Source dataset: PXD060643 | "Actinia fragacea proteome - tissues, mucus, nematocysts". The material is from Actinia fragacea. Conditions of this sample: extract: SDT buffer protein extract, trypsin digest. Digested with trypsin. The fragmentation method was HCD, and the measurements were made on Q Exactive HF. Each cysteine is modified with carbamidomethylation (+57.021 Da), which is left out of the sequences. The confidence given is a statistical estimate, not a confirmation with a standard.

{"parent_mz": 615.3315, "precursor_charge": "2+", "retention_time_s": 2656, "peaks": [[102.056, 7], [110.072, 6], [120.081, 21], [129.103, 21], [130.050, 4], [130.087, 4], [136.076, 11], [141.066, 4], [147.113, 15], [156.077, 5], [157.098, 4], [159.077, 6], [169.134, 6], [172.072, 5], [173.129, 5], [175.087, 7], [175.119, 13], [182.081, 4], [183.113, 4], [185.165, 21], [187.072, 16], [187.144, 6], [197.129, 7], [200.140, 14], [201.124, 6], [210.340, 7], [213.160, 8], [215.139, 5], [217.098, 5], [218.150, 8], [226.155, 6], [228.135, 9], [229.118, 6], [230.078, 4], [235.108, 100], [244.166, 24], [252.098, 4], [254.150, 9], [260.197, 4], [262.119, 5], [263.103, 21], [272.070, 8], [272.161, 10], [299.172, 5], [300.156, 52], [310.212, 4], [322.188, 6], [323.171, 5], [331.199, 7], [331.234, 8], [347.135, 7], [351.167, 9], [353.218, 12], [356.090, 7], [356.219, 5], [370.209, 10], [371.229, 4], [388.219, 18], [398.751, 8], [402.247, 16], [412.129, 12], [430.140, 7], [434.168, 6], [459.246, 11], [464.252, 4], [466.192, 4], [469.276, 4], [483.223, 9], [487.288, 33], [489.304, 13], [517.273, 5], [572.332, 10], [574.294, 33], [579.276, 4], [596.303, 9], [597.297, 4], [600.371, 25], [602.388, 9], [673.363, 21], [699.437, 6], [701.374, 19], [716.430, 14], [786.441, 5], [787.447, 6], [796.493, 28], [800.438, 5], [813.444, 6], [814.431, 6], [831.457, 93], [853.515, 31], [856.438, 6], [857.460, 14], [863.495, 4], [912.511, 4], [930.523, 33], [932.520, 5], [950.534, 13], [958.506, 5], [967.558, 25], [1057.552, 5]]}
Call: DFNGPVIVGSPK - 0.99
Chemical formula: C56H88N14O17
Intensity explained: 37%
Bond coverage: 10 of 11
Peak labels: 120.081 [imm. F], 129.103 [y1-H2O], 130.087 [y1-NH3], 147.113 [y1], 226.155 [y2-H2O], 235.108 [a2], 244.166 [y2], 254.150 [internal-GPV], 263.103 [b2], 310.212 [internal-PVI], 331.199 [y3], 370.209 [y4-H2O], 388.219 [y4], 398.751 [y8 2+], 434.168 [b4], 469.276 [y5-H2O], 487.288 [y5], 600.371 [y6], 699.437 [y7], 796.493 [y8], 853.515 [y9], 950.534 [y10-NH3], 967.558 [y10]
Apparently also in the isolation window: ADLVNNLGTIAK (2+, m/z 614.85): 187.072 [b2], 218.150 [y2], 300.156 [b3], 331.234 [y3], 489.304 [y5], 602.388 [y6], 716.430 [y7]